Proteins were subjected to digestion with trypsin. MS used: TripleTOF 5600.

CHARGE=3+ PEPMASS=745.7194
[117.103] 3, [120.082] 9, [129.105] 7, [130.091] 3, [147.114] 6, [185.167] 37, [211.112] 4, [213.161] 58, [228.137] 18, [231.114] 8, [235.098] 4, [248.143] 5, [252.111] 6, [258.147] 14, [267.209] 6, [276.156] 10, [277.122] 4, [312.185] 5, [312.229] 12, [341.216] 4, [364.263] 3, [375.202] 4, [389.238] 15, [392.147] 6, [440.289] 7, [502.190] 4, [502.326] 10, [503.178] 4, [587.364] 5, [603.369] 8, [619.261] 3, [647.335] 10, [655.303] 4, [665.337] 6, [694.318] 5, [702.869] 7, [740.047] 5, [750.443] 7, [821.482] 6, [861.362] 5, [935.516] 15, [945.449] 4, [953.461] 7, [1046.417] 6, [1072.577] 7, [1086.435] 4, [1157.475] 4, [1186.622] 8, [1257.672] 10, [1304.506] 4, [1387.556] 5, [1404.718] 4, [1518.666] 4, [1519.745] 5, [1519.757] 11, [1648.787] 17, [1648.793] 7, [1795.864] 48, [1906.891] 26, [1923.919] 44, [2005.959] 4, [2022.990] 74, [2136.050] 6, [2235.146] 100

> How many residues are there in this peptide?
Residues: 19.

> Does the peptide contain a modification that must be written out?
Negative.

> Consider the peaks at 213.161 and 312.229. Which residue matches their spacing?
They sit 99.068 apart, and that matches valine (V) (residue mass 99.068).

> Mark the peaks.
147.11 is y1 +K, 276.16 is y2 +E, 389.24 is y3 +L, 502.33 is y4 +L, 603.37 is y5 +T, 750.44 is y6 +F, 821.48 is y7 +A, 935.52 is y8 +N, 1072.58 is y9 +H, 1186.62 is y10 +N, 1257.67 is y11 +A, 1404.72 is y12 +F, 702.87 is y12^2+, 1519.76 is y13 +D, 1648.79 is y14 +E, 1795.86 is y15 +F, 1923.92 is y16 +Q, 2022.99 is y17 +V, 2136.05 is y18 +L, 213.16 is b2 +VL, 312.23 is b3 +V, 440.29 is b4 +Q, 587.36 is b5 +F, 258.15 is y2-H2O, 1906.89 is y16-NH3, 953.46 is y16-H2O^2+, 2005.96 is y17-NH3, 185.17 is a2, 740.05 is p-NH3^3+, 2235.15 is p, 228.14 is int(VQ), 252.11 is int(NH), 341.22 is int(LVQ), 375.20 is int(VQF), 392.15 is int(FED), 120.08 is Imm-F

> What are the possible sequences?
VLVQFEDFANHNAFTLLEK (prob. 0.99)

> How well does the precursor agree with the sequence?
With a calculated m/z of 745.7197, the error comes to -0.4 ppm.